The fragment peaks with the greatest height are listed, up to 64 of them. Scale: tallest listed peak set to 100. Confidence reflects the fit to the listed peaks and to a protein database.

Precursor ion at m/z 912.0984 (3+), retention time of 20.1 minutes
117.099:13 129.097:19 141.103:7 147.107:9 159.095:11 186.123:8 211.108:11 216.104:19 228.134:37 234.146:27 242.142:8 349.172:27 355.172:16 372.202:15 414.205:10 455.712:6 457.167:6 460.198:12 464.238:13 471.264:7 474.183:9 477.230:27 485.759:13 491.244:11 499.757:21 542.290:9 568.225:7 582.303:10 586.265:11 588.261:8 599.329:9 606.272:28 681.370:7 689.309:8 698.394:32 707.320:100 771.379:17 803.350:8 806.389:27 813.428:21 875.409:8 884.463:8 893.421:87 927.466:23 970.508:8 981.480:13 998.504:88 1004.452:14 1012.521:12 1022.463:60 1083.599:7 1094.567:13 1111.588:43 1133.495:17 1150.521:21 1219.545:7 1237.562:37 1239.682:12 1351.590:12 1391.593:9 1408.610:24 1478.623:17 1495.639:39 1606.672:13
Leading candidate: VQWK[Carbamidomethyl]VDNALQSGNSQESVTEQDSK
Match confidence: 75%
Observed mass: 2733.273 Da
Peak assignments:
117.099 13 unknown
129.097 19 unknown
141.103 7 unknown
147.107 9 unknown
159.095 11 unknown
186.123 8 unknown
211.108 11 b2-NH3
216.104 19 unknown
228.134 37 b2
234.146 27 y2
242.142 8 unknown
349.172 27 y3
355.172 16 unknown
372.202 15 internal-WK[Carbamidomethyl]
414.205 10 unknown
455.712 6 unknown
457.167 6 unknown
460.198 12 unknown
464.238 13 b7^2
471.264 7 unknown
474.183 9 internal-TEQD
477.230 27 y4
485.759 13 unknown
491.244 11 b8-NH3^2
499.757 21 b8^2
542.290 9 unknown
568.225 7 unknown
582.303 10 b4-NH3
586.265 11 unknown
588.261 8 y5-H2O
599.329 9 b4
606.272 28 y5
681.370 7 b5-NH3
689.309 8 y6-H2O
698.394 32 b5
707.320 100 y6
771.379 17 unknown
803.350 8 y15-H2O^2
806.389 27 y7
813.428 21 b6
875.409 8 y8-H2O
884.463 8 unknown
893.421 87 y8
927.466 23 b7
970.508 8 a8
981.480 13 b8-NH3
998.504 88 b8
1004.452 14 y9-H2O
1012.521 12 unknown
1022.463 60 y9
1083.599 7 a9
1094.567 13 b9-NH3
1111.588 43 b9
1133.495 17 y10-NH3
1150.521 21 y10
1219.545 7 y11-H2O
1237.562 37 y11
1239.682 12 unknown
1351.590 12 y12
1391.593 9 y13-NH3
1408.610 24 y13
1478.623 17 y14-NH3
1495.639 39 y14
1606.672 13 y15-NH3

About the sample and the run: organism=Homo sapiens. Conditions of this sample: material: amniotic fluid. Peptides were generated by digestion with trypsin. Acquired on Orbitrap Exploris 480.